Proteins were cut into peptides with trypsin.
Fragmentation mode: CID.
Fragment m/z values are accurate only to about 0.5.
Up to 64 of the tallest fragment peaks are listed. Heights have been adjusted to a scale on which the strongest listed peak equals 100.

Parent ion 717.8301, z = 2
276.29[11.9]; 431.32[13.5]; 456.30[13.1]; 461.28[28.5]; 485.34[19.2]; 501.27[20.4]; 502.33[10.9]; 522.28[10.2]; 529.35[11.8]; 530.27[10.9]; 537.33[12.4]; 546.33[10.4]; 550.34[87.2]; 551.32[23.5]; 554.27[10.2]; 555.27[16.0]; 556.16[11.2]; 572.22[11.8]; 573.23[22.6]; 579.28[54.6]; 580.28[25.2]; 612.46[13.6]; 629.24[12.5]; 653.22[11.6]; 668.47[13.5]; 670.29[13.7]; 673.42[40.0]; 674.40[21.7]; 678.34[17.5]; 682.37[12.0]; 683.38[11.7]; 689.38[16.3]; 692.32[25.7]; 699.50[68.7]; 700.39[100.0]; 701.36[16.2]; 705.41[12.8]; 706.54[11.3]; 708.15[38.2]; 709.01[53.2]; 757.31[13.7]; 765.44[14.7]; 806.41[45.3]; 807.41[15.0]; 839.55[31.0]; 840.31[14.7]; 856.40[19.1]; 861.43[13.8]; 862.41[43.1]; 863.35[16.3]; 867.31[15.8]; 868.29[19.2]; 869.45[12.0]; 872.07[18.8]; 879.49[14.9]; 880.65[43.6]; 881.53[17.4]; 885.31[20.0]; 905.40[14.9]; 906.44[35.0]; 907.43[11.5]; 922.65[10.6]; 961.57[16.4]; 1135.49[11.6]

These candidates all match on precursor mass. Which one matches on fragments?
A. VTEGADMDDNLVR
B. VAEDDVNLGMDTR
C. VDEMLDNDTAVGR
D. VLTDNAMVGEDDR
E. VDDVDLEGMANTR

Result: B, VAEDDVNLGMDTR.

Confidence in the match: 99%
Fragment assignments:
ion	m/z
y2	276.29
y4	522.28
y5	579.28
y5 13C	580.28
b6	629.24
y12^2	668.47
y6	692.32
p-H2O^2	709.01
y7	806.41
y7 13C	807.41
b8	856.40
y8	905.40
y10	1135.49